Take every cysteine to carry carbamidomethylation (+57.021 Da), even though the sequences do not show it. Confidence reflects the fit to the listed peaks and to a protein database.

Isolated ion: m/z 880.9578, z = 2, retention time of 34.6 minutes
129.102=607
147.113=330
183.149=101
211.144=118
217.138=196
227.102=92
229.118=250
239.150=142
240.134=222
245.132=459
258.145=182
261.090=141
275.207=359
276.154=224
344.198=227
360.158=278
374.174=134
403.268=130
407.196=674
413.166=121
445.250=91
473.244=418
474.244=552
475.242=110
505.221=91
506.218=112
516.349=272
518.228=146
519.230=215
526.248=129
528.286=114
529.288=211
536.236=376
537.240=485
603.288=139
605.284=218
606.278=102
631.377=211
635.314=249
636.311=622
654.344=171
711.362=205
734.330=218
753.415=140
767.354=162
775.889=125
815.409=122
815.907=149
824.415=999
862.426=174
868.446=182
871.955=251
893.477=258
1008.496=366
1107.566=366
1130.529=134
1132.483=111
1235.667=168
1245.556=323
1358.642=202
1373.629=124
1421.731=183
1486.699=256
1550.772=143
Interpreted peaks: y1 +K at 147.11 | y2 +K at 275.21 | y3 +Q at 403.27 | y4 +I at 516.35 | y5 +D at 631.38 | y7 +FD at 893.48 | y8 +D at 1008.50 | y9 +V at 1107.57 | y10 +K at 1235.67 | y12 +GE at 1421.73 | y12++ at 711.36 | y13 +E at 1550.77 | y13++ at 775.89 | y14++ +P at 824.42 | b2 +IP at 211.14 | b5 +EGE at 526.25 | b6 +K at 654.34 | b7 +V at 753.42 | b8 +D at 868.45 | b10 +FD at 1130.53 | b11 +D at 1245.56 | b12 +I at 1358.64 | b13 +Q at 1486.70 | y1-H2O at 129.10 | y14-H2O++ at 815.41 | y14-NH3++ at 815.91 | a2 at 183.15 | precursor-H2O++ at 871.96 | internal PE at 227.10 | internal DI at 229.12 | internal EK-H2O at 240.13 | internal EK at 258.15 | internal PEGE at 413.17
Possible identities: {"IPEGEKVDFDDIQKK": "almost certain, 99%"}
Modified residues: none | Chemical formula: C78H125N19O27 | Monoisotopic mass: 1759.8992 Da | Mass error: +1.0 ppm | Bond coverage: 12 of 14 | Protein match: Troponin T, fast skeletal muscle (Tnnt3, Q9QZ47) | Precursor neutral mass: 1759.901 Da | Residues the ladder does not order: G4-E5, F9-D10

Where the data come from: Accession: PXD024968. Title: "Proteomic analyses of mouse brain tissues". Biological source: Mus musculus. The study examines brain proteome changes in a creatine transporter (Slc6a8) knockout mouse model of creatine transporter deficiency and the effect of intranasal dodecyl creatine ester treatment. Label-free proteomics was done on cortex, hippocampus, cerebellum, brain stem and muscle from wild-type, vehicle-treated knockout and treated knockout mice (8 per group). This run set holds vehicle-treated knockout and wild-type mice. The proteins had been digested by trypsin. The mass spectrometer used was Q Exactive HF, with HCD as the fragmentation method.